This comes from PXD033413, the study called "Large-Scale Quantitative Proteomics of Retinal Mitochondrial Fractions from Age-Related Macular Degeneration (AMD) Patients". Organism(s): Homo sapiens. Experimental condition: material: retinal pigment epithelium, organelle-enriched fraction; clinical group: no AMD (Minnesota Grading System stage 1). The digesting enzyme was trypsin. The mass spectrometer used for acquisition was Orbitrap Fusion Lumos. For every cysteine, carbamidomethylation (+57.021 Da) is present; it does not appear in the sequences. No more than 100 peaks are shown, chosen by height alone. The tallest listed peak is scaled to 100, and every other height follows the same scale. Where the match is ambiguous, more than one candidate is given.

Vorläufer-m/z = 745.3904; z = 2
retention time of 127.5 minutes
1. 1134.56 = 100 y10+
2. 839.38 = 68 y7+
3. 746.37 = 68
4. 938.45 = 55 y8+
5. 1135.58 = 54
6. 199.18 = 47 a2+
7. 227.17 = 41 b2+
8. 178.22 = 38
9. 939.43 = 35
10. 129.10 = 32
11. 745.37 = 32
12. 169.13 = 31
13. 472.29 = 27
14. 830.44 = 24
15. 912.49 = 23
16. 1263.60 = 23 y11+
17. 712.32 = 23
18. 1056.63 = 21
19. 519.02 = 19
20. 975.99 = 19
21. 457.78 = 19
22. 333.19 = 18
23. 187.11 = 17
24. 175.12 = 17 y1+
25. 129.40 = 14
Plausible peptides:
1. LLEPVVSMSDMLR (confidence 90%)
Modifications: none
Calculated mass: 1488.7680 Da
Mass error: -1.2 ppm
Cleavages seen: 5 of 12
From protein: Vacuolar protein sorting-associated protein 4B (VPS4B, O75351)
Protein positions: 404-416
Protein's organism: Homo sapiens
Precursor neutral mass: 1488.766 Da